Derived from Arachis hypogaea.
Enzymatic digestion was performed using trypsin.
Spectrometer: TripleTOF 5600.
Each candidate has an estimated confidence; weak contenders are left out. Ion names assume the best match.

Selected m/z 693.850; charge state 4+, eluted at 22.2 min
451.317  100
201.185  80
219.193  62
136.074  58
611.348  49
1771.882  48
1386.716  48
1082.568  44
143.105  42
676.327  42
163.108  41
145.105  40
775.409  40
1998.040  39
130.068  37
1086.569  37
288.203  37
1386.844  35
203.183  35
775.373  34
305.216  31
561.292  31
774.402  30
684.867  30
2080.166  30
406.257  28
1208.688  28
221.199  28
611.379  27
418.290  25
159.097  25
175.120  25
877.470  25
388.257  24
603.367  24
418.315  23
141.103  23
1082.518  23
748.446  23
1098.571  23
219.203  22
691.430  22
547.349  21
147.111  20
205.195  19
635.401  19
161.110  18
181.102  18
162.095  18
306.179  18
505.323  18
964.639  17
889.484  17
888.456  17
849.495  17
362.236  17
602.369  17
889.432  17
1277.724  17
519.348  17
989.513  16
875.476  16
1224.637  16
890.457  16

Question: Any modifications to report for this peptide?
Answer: Yes, report an iTRAQ 8-plex tag on the N-terminus, an iTRAQ 8-plex tag on K2, carbamidomethylation on C6, carbamidomethylation on C13 and an iTRAQ 8-plex tag on K14.

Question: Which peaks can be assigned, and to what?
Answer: 136.074 Y immonium, 306.179 y2^2, 418.290 b1, 451.317 y1, 547.349 b4^2, 611.348 y2, 684.867 b6^2, 774.402 y3, 889.432 y4, 964.639 b3, 1208.688 b5

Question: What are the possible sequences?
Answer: [iTRAQ8plex]-IK[iTRAQ8plex]NEDC[Carbamidomethyl]WTDLDYC[Carbamidomethyl]K[iTRAQ8plex]
Probability: 0.99
Lower-ranked matches: none

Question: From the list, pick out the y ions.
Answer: y1, y2, y3 and y4.